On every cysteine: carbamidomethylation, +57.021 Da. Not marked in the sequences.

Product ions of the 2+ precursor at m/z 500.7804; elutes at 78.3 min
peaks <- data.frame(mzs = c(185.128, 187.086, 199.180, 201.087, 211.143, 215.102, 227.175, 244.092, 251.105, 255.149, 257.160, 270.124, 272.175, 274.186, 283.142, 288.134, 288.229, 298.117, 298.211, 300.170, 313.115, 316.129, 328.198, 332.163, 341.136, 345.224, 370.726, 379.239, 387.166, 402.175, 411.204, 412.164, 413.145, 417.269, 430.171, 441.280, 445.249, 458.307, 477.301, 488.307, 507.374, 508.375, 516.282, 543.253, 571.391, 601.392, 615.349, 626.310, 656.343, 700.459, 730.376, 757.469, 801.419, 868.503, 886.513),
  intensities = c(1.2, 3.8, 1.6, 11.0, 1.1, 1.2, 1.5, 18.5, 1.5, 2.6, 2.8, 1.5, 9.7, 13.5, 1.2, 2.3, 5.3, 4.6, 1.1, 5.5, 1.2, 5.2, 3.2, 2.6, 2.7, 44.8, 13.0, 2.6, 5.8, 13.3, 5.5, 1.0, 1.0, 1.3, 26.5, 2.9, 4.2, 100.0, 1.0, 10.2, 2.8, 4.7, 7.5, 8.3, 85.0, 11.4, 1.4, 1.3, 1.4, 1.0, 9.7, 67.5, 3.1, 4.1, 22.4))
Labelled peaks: y_2 = 274.19, y_3 = 345.22, y_4 = 458.31, y_5 = 571.39, y_6 = 757.47, y_6(2+) = 379.24, y_7 = 886.51, b_2 = 244.09, b_3 = 430.17, b_4 = 543.25, b_5 = 656.34, y_2-NH3 = 257.16, y_3-NH3 = 328.20, y_4-NH3 = 441.28, y_6-NH3(2+) = 370.73, y_7-H2O = 868.50, b_3-H2O = 412.16, a_3 = 402.18, int. LA = 185.13, int. LL-CO = 199.18, int. LL = 227.18, int. WL-CO = 272.18, int. EW-CO = 288.13, int. EW-H2O = 298.12, int. LLA = 298.21, int. WL = 300.17, int. EW = 316.13
Ranking:
#1 [+43.0058]-AEWLLAVR (99%)
Modified residues: carbamylation on the N-terminus; Monoisotopic mass: 999.5502 Da; Matched intensity: 81%; Cleavages seen: 6 of 7; From protein: L-aminoadipate-semialdehyde dehydrogenase-phosphopantetheinyl transferase (AASDHPPT, Q9NRN7); Species: Homo sapiens; Precursor neutral mass: 999.546 Da; Order not fixed by the main ion series: V7-R8

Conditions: Derived from Homo sapiens. Digest: trypsin. Dissociation method: HCD.